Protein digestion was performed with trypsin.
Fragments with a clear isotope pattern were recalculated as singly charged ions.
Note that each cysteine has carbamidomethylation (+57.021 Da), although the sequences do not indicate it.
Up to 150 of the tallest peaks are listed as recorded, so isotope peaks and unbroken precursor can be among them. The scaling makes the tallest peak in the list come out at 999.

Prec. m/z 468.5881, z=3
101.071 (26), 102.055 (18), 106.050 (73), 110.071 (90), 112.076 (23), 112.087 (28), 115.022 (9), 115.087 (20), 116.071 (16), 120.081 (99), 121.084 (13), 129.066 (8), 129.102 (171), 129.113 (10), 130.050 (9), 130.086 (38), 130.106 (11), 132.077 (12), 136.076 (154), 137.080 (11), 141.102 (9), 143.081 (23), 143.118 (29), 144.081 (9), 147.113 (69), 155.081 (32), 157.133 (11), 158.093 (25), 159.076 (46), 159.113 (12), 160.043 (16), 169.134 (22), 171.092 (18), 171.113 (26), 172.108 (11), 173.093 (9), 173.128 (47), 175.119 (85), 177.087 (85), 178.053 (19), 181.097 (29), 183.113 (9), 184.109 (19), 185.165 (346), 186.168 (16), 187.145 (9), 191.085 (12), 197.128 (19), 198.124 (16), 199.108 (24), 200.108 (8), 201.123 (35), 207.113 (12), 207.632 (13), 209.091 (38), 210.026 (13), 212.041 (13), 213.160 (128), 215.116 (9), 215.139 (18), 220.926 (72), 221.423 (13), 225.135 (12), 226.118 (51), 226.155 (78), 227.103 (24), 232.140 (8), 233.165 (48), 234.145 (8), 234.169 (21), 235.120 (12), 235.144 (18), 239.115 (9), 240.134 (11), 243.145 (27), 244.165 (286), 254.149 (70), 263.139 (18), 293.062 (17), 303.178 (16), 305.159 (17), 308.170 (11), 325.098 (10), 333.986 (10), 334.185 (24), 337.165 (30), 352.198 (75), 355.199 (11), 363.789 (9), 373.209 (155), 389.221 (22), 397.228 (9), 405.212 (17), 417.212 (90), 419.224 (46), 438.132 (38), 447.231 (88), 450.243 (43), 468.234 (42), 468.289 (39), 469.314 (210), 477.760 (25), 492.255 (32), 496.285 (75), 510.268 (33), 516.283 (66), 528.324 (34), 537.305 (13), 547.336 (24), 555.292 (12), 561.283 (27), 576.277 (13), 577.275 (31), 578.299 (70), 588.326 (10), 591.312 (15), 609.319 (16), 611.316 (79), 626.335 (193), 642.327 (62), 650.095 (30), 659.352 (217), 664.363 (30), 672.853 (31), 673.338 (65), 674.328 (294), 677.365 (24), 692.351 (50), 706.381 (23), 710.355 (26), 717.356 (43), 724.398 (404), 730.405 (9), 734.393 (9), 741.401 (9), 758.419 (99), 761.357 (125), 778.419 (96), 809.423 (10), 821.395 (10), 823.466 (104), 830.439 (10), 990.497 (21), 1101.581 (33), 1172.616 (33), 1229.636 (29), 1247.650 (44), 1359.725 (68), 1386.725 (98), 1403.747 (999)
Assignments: 101.071 [imm(Q)] | 112.087 [imm(R-NH3)] | 120.081 [imm(F)] | 121.084 [imm(F) iso1] | 129.113 [a(1)+] | 158.093 [y(1)-NH3+] | 175.119 [y(1)+] | 207.632 [b(3)++] | 215.116 [y(2)-NH3+] | 232.140 [y(2)+] | 303.178 [y(3)+] | 305.159 [b(5)-NH3++] | 397.228 [b(3)-NH3+] | 405.212 [b(7)-NH3++] | 447.231 [y(8)++] | 450.243 [y(4)+] | 477.760 [b(8)++] | 561.283 [y(5)-NH3+] | 578.299 [y(5)+] | 609.319 [b(5)-NH3+] | 626.335 [b(5)+] | 677.365 [y(6)+] | 710.355 [b(6)-NH3+] | 778.419 [y(7)+] | 809.423 [b(7)-NH3+] | 990.497 [y(9)+] | 1101.581 [b(9)+] | 1172.616 [b(10)+] | 1229.636 [b(11)+] | 1247.650 [y(11)+] | 1403.747 [p+]
Suggested sequence: RTRPDTVQFAGR (confidence 0.90)
Formula: C59H98N22O18
Error: -0.3 ppm
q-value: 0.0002
Order taken from the database: T2-R3